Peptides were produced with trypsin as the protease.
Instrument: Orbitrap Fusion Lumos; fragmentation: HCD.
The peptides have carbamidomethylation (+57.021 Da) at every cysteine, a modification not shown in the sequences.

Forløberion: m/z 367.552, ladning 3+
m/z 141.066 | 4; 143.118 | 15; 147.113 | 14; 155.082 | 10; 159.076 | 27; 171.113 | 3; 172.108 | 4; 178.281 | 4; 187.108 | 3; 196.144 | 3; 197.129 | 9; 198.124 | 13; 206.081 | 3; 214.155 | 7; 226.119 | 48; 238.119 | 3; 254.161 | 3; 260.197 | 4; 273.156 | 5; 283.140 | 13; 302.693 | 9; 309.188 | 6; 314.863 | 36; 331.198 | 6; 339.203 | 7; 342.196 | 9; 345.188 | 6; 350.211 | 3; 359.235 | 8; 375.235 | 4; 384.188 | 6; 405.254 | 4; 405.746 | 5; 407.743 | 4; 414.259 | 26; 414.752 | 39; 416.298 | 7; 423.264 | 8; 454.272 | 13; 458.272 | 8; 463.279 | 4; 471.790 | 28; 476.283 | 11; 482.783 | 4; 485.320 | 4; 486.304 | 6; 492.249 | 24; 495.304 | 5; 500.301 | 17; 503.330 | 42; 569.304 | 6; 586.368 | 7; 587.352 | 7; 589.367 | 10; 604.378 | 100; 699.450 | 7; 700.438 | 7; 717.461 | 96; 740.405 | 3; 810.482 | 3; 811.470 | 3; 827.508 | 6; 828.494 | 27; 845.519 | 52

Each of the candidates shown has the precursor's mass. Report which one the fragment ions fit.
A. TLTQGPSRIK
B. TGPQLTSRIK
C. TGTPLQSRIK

B. b and y ions matched in the spectrum: 5 for A, 14 for B and 7 for C.

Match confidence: 99%
Fragment annotation: b2-H2O at 141.066, y1 at 147.113, int. GP at 155.082, b2 at 159.076, int. PQ-CO at 198.124, int. PQ at 226.119, b3-H2O at 238.119, y2 at 260.197, int. GPQ at 283.140, y5 2+ at 302.693, y8 3+ at 314.863, int. PQL at 339.203, int. TSR at 345.188, y6 2+ at 359.235, b4 at 384.188, y7-H2O 2+ at 414.259, y7-NH3 2+ at 414.752, y3 at 416.298, y7 2+ at 423.264, int. LTSR at 458.272, y8-NH3 2+ at 463.279, y8 2+ at 471.790, y4-H2O at 485.320, y4-NH3 at 486.304, y9 2+ at 500.301, y4 at 503.330, y5-H2O at 586.368, y5-NH3 at 587.352, y5 at 604.378, y6-H2O at 699.450, y6-NH3 at 700.438, y6 at 717.461, y7-H2O at 827.508, y7-NH3 at 828.494, y7 at 845.519